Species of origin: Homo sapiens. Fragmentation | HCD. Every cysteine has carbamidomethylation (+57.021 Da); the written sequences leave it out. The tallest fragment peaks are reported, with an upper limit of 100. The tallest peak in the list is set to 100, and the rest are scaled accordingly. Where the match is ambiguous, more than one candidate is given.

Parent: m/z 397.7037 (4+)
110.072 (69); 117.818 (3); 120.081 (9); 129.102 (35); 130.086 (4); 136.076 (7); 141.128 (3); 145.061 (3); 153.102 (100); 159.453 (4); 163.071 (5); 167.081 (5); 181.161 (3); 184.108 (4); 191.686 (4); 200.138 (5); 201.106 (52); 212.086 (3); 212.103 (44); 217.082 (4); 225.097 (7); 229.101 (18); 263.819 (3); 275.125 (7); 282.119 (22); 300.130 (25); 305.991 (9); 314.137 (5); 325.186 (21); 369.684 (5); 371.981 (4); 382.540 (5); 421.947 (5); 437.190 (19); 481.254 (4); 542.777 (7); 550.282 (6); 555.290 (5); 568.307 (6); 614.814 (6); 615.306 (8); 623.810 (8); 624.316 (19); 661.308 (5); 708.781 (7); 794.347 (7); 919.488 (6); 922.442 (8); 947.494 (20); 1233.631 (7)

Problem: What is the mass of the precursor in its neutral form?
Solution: 1586.786 Da, found by subtracting 1.00728 from the m/z and multiplying the difference by 4.

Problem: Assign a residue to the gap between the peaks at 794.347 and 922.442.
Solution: Gap: 128.095 | Match: lysine (K) | Residue mass: 128.095

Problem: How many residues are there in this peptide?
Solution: A total of 14 residues.

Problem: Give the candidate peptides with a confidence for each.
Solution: LPMPNLKDELHHSG, probability 99%

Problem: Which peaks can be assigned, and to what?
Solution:
* 110.072 = imm(H)
* 300.130 = y3
* 282.119 = y3-H2O
* 325.186 = PNL internal
* 437.190 = y4
* 623.810 = y11 2+
* 922.442 = y8
* 615.306 = y11-NH3 2+
* 794.347 = y7
* 568.307 = PNLKD internal
* 614.814 = y11-H2O 2+
* 550.282 = y5
* 661.308 = y6-H2O
* 163.071 = y2
* 145.061 = y2-H2O

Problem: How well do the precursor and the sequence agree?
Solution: We calculate m/z 397.7042, so the error is -1.1 ppm.

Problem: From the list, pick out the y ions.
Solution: y2, y3, y4, y5, y7, y8 and y11.